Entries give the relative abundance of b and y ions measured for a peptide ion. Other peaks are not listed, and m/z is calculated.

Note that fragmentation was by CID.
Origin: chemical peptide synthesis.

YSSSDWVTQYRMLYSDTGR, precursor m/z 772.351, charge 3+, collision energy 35
251.103  4 b2;
333.188  6 y3;
448.215  2 y4;
535.247  6 y5;
540.194  7 b5;
549.772  6 y9^2;
631.303  20 y10^2;
687.310  7 b11^2;
695.333  12 y11^2;
698.310  16 y6;
726.273  4 b6;
745.856  53 y12^2;
752.830  5 b12^2;
795.391  37 y13^2;
809.372  7 b13^2;
811.394  5 y7;
825.341  5 b7;
888.430  44 y14^2;
890.904  6 b14^2;
926.389  2 b8;
934.420  1 b15^2;
942.435  5 y8;
945.944  21 y15^2;
989.460  23 y16^2;
991.933  2 b16^2;
1032.976  100 y17^2;
1054.448  4 b9;
1076.492  24 y18^2;
1217.511  1 b10

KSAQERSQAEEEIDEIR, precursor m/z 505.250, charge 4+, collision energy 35
175.119  9 y1;
266.640  9 y4^2;
272.640  3 b5^2;
287.171  3 b3;
288.203  14 y2;
323.182  23 y5^2;
329.505  4 b9^3;
350.690  1 b6^2;
372.520  6 b10^3;
387.703  9 y6^2;
394.206  3 b7^2;
415.230  11 b4;
417.246  15 y3;
452.225  16 y7^2;
458.236  41 b8^2;
492.243  19 y12^3;
493.754  42 b9^2;
496.243  82 b13^3;
516.746  5 y8^2;
532.273  90 y4;
534.585  16 b14^3;
535.257  15 y13^3;
544.273  8 b5;
552.264  5 y9^2;
558.276  23 b10^2;
577.943  13 y14^3;
601.622  9 y15^3;
615.294  11 b16^3;
616.294  8 y10^2;
622.797  19 b11^2;
630.633  27 y16^3;
645.357  28 y5;
659.810  5 y11^2;
687.318  100 b12^2;
700.374  8 b6;
737.860  3 y12^2;
743.860  25 b13^2;
774.399  4 y6;
801.374  5 b14^2;
865.895  3 b15^2;
866.411  1 y14^2;
903.442  1 y7

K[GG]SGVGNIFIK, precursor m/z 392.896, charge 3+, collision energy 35
130.602  1 y2^2;
147.113  31 y1;
204.136  2 y3^2;
260.197  25 y2;
260.678  12 y4^2;
272.148  7 b5^2;
317.700  20 y5^2;
329.169  22 b6^2;
330.177  13 b2;
346.211  45 y6^2;
385.711  42 b7^2;
387.199  22 b3;
407.265  100 y3;
424.255  13 y8^2;
459.246  15 b8^2;
467.771  7 y9^2;
486.267  31 b4;
515.788  23 b9^2;
520.349  29 y4;
543.289  14 b5;
634.392  8 y5;
657.331  23 b6;
691.414  38 y6;
770.416  1 b7;
917.484  1 b8

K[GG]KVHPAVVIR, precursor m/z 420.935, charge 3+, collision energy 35
175.119  3 y1;
288.203  2 y2;
304.187  5 b4^2;
327.719  100 y6^2;
352.714  2 b5^2;
371.240  3 b2;
387.271  15 y3;
388.232  22 b6^2;
396.248  7 y7^2;
437.767  4 b7^2;
445.782  2 y8^2;
470.309  2 b3;
486.340  33 y4;
487.301  12 b8^2;
509.830  4 y9^2;
543.843  2 b9^2;
557.377  11 y5;
607.367  37 b4;
654.430  10 y6

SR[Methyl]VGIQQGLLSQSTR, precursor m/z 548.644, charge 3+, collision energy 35
175.119  2 y1;
276.167  15 y2;
289.648  2 y5^2;
328.198  5 b6^2;
346.190  6 y6^2;
357.224  2 b3;
363.199  16 y3;
392.227  7 b7^2;
402.732  9 y7^2;
414.246  2 b4;
420.738  13 b8^2;
431.243  2 y8^2;
477.280  67 b9^2;
491.257  27 y4;
495.272  5 y9^2;
527.330  23 b5;
533.822  100 b10^2;
559.302  4 y10^2;
577.338  24 b11^2;
578.289  62 y5;
615.844  1 y11^2;
641.367  29 b12^2;
644.354  2 y12^2;
655.389  5 b6;
684.883  20 b13^2;
691.373  42 y6;
693.889  2 y13^2;
735.407  11 b14^2;
783.447  3 b7;
804.457  5 y7;
840.469  3 b8;
861.479  3 y8;
953.553  6 b9;
989.537  2 y9;
1066.637  2 b10

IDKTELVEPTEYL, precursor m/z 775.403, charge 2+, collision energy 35
295.165  4 y2;
587.304  5 b5;
622.308  49 y5;
628.324  3 b11^2;
661.348  1 y11^2;
700.388  14 b6;
709.856  16 b12^2;
718.861  2 y12^2;
751.351  77 y6;
799.456  100 b7;
850.419  6 y7;
928.499  49 b8;
963.503  5 y8;
1092.546  1 y9;
1126.599  2 b10;
1193.594  2 y10;
1255.642  12 b11

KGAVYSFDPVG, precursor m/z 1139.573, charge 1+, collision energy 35
519.293  4 b5;
606.325  3 b6;
753.393  8 b7;
784.351  3 y7;
868.420  100 b8;
1011.478  2 y10;
1064.541  16 b10

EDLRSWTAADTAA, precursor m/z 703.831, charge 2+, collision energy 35
245.077  3 b2;
262.140  5 y3;
358.161  2 b3;
377.167  6 y4;
444.714  2 b7^2;
448.204  11 y5;
514.262  13 b4;
515.751  3 b9^2;
519.241  8 y6;
525.254  3 y10^2;
573.265  14 b10^2;
581.796  10 y11^2;
601.294  13 b5;
620.289  16 y7;
623.789  100 b11^2;
639.310  17 y12^2;
659.307  78 b12^2;
787.373  16 b6;
806.368  8 y8;
888.421  30 b7;
893.400  6 y9;
959.458  33 b8;
1030.495  32 b9;
1145.522  13 b10;
1162.585  11 y11;
1246.570  10 b11

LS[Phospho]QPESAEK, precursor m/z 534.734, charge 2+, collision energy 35
276.155  2 y2;
281.090  11 b2;
330.664  3 y6^2;
347.193  5 y3;
394.693  3 y7^2;
409.148  7 b3;
434.225  18 y4;
478.192  61 y8^2;
563.267  2 y5;
635.244  5 b5;
660.320  100 y6;
788.378  19 y7;
922.355  1 b8;
955.377  4 y8